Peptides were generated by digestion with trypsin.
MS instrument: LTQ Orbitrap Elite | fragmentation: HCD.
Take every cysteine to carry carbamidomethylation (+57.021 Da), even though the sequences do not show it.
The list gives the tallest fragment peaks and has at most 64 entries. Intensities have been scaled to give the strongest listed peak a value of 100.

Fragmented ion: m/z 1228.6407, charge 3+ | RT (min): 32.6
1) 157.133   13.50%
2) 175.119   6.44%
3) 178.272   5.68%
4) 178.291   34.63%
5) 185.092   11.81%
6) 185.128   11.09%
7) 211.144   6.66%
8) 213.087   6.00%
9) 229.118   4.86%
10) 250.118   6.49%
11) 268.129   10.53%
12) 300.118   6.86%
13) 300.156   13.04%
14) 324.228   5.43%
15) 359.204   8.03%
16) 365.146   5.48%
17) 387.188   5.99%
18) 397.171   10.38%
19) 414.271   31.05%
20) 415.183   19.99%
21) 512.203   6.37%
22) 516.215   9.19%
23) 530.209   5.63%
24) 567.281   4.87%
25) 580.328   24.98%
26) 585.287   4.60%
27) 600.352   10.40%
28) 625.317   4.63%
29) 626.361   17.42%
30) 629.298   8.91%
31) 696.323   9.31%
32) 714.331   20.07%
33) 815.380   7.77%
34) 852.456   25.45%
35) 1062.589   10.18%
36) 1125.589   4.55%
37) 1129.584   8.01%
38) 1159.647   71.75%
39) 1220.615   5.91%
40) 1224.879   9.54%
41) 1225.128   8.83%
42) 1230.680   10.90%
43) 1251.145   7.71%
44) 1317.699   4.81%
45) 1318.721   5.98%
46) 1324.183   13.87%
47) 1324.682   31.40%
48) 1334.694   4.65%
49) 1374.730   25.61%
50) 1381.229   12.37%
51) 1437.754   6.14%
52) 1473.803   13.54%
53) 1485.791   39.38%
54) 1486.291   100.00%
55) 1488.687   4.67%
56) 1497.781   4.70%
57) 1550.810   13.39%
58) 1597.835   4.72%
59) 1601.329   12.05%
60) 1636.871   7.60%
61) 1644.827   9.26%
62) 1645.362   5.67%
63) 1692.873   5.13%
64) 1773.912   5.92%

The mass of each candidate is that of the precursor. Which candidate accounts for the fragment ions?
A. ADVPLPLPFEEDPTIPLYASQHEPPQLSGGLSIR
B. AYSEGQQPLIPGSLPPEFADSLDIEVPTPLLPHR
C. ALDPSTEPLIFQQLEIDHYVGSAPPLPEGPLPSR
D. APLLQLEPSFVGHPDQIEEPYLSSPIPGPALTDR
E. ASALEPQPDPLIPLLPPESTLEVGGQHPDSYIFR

Option C, ALDPSTEPLIFQQLEIDHYVGSAPPLPEGPLPSR.

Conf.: 0.99
Assigned peaks: a_2 157.133 | y_1 175.119 | int PS 185.092 | b_2 185.128 | int PL 211.144 | int DP 213.087 | int LD 229.118 | int DPS 300.118 | b_3 300.156 | int PLI 324.228 | y_3 359.204 | int PSTE 415.183 | b_6-H2O 567.281 | y_11^2 580.328 | b_6 585.287 | int PSTEPL 625.317 | y_6 626.361 | b_7-H2O 696.323 | b_7 714.331 | y_8 852.456 | y_10 1062.589 | y_11 1159.647 | y_12 1230.680 | y_13 1317.699 | y_24^2 1324.183 | y_24^2 iso1 1324.682 | y_14 1374.730 | y_15 1473.803 | y_27^2 1485.791 | y_27^2 iso1 1486.291 | y_16 1636.871 | y_31^2 1692.873 | y_17 1773.912